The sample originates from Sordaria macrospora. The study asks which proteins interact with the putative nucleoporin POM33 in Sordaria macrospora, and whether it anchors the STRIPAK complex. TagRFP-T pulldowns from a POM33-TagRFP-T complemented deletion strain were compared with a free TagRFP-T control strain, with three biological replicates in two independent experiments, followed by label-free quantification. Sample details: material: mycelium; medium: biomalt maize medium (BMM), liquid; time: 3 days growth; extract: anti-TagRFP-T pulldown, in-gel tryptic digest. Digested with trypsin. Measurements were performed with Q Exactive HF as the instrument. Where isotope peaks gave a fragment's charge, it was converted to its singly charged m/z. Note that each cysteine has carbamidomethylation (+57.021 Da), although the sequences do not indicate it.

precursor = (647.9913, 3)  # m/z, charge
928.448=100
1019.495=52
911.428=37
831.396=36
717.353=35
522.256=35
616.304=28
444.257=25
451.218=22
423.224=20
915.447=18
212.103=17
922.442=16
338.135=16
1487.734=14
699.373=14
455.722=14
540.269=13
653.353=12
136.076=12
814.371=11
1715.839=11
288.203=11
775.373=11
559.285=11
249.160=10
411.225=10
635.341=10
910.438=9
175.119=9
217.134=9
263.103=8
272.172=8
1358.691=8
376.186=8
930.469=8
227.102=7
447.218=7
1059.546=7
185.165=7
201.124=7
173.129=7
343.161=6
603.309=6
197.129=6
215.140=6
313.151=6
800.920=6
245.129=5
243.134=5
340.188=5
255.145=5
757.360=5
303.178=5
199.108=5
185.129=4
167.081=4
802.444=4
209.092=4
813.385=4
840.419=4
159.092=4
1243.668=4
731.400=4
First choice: EPEIALFDVPNTGDATPR - 99%
Mods: none
Formula: C85H132N22O30
Matched intensity: 66%
Bond coverage: 12 of 17
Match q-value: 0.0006
From protein: Guanine nucleotide-exchange factor SEC12 (SMACR_06448, A0A8S8ZIM4)
Protein positions: 168-185
Species: Sordaria macrospora
Peak labels:
928.448=100 [y9]
1019.495=52 [unassigned]
911.428=37 [y9-NH3]
831.396=36 [y8]
717.353=35 [y7]
522.256=35 [b5-H2O]
616.304=28 [y6]
444.257=25 [y4]
451.218=22 [b4-H2O]
423.224=20 [unassigned]
915.447=18 [b8]
212.103=17 [PN internal]
922.442=16 [unassigned]
338.135=16 [b3-H2O]
1487.734=14 [unassigned]
699.373=14 [unassigned]
455.722=14 [y9-H2O(2+)]
540.269=13 [b5]
653.353=12 [b6]
136.076=12 [unassigned]
814.371=11 [y8-NH3]
1715.839=11 [unassigned]
288.203=11 [unassigned]
775.373=11 [unassigned]
559.285=11 [y5]
249.160=10 [unassigned]
411.225=10 [PEIA internal]
635.341=10 [b6-H2O]
910.438=9 [y9-H2O]
175.119=9 [y1]
217.134=9 [unassigned]
263.103=8 [FD internal]
272.172=8 [y2]
1358.691=8 [unassigned]
376.186=8 [LFD internal]
930.469=8 [unassigned]
227.102=7 [b2]
447.218=7 [unassigned]
1059.546=7 [unassigned]
185.165=7 [unassigned]
201.124=7 [unassigned]
173.129=7 [unassigned]
343.161=6 [unassigned]
603.309=6 [unassigned]
197.129=6 [VP internal]
215.140=6 [EI-CO internal]
313.151=6 [PNT internal]
800.920=6 [unassigned]
245.129=5 [unassigned]
243.134=5 [EI internal]
340.188=5 [PEI internal]
255.145=5 [y2-NH3]
757.360=5 [unassigned]
303.178=5 [unassigned]
199.108=5 [a2]
185.129=4 [IA internal]
167.081=4 [unassigned]
802.444=4 [unassigned]
209.092=4 [b2-H2O]
813.385=4 [y8-H2O]
840.419=4 [unassigned]
159.092=4 [unassigned]
1243.668=4 [unassigned]
731.400=4 [unassigned]